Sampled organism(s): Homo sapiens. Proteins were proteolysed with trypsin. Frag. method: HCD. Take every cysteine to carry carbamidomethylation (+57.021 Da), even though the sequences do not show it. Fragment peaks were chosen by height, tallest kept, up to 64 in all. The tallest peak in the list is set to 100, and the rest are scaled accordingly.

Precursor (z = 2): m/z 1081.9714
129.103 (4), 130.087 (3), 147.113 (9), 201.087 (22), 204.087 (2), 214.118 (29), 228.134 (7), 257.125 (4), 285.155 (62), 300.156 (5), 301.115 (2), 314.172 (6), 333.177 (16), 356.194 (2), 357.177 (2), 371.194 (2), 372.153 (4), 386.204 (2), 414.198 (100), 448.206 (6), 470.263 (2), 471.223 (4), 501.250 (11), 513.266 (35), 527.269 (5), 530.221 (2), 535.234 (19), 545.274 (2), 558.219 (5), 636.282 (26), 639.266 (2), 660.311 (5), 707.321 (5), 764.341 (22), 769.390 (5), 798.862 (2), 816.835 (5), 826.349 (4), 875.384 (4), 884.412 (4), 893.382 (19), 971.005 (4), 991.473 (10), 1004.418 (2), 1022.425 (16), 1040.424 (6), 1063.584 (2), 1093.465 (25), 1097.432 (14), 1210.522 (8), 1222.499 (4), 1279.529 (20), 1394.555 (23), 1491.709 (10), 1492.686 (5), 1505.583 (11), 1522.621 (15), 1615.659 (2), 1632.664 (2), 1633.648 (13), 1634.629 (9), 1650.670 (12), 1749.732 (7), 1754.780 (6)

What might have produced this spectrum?
[Carbamyl]-GLAEVQQDGEAEEGATSDGEK
Est. probability: 99%
Alternative assignments: none

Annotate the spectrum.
{"y1": 147.113, "y3": 333.177, "y4": 448.206, "y5": 535.234, "y6": 636.282, "y7": 707.321, "y8": 764.341, "y9": 893.382, "y10": 1022.425, "y11": 1093.465, "y12": 1222.499, "y13": 1279.529, "y14": 1394.555, "y15": 1522.621, "y16": 1650.670, "y17": 1749.732, "b2": 214.118, "b3": 285.155, "b4": 414.198, "b5": 513.266, "b7": 769.390, "b8": 884.412, "y1-H2O": 129.103, "y1-NH3": 130.087, "y10-H2O": 1004.418, "y15-NH3": 1505.583, "y16-H2O": 1632.664, "y16-NH3": 1633.648, "y16-H2O++": 816.835, "a4": 386.204, "internal AE": 201.087, "internal VQ": 228.134, "internal QQ": 257.125, "internal AEV": 300.156, "internal QDG": 301.115, "internal LAE": 314.172, "internal VQQ": 356.194, "internal EVQ": 357.177, "internal QQD": 372.153}

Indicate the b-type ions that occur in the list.
b2, b3, b4, b5, b7 and b8.

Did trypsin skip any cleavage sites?
None.

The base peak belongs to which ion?
m/z 414.198 is labelled b4, which refers to the first 4 residues (GLAE), charge 1+.